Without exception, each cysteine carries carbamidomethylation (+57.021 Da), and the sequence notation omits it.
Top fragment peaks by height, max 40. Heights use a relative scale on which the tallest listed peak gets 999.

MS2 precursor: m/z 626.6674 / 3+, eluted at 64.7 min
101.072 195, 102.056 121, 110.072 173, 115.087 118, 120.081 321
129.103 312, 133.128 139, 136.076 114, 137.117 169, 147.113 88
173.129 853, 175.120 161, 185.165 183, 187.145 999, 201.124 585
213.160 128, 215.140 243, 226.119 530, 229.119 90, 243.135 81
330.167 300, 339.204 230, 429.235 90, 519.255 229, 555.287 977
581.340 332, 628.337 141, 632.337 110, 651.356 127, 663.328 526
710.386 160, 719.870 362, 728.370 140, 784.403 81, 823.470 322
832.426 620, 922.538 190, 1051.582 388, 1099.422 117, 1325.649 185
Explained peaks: y(1) (175.120) | y(6) (728.370) | y(11) (1325.649) | y(11)²⁺ (663.328) | y(12)²⁺ (719.870) | y(14)²⁺ (832.426) | y(14)³⁺ (555.287) | b(2) (215.140) | a(2) (187.145) | internal SLE (330.167) | internal LPQ (339.204) | imm(Q) (101.072) | imm(E) (102.056) | imm(H) (110.072)
Leading candidate: TLPQLPNEEKSLESHR 90%
Elemental formula: C80H132N24O28
Precursor mass error: +8.6 ppm
Bond coverage: 5 of 15
Protein match: Centrosomal protein of 170 kDa (CEP170, Q5SW79)
Location: 644-659
Species: Homo sapiens
Observed mass: 1876.980 Da

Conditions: The material is from Homo sapiens. Recorded for this sample: strain: SH-SY5Y; material: cells; genotype: tetracycline-inducible TrkA expression, induced; treatment: NGF, unstimulated control (SILAC mix); method: Q Exactive, triple SILAC labelling; extract: TrkA interactome pull-down; silac time points: 0, 5, 10 min. The sample was digested using trypsin. Ions fragmented via HCD.